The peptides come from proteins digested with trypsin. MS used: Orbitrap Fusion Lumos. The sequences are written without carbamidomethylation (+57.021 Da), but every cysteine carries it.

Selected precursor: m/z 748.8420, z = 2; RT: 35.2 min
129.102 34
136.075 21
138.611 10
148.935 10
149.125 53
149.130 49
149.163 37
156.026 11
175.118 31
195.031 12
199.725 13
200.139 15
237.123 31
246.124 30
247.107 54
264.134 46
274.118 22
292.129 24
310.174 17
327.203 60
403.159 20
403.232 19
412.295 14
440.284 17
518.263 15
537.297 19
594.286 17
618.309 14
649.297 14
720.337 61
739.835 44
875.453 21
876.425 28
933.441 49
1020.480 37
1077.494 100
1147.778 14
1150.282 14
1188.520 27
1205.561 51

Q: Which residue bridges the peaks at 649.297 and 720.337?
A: It works out to 71.040, which fits alanine (A) (residue mass 71.037).

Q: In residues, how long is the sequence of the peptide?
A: The peptide has 14 residues.

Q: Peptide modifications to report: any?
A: Modifications to report: none.

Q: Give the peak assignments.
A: 175.12 [y1] | 403.23 [y3] | 518.26 [y4] | 649.30 [y5] | 720.34 [y6] | 876.43 [y8] | 933.44 [y9] | 1020.48 [y10] | 1077.49 [y11] | 1205.56 [y12] | 292.13 [b2] | 1188.52 [y12-17] | 594.29 [y12-18(2+)] | 274.12 [b2-18] | 403.16 [b3-17] | 264.13 [a2] | 739.84 [parent-18(2+)] | 136.08 [Y immonium]

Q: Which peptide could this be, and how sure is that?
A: QYQGSGGVAMDVER
Match confidence: 0.99

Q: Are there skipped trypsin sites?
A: No missed sites.

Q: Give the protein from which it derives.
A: Transmembrane protein 222 (TMEM222, Q9H0R3), residues 36 to 49.

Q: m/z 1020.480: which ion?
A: m/z 1020.480 is due to y10, that is, the last 10 residues (SGGVAMDVER), charge 1+.

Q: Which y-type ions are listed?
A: y1, y3, y4, y5, y6, y8, y9, y10, y11 and y12.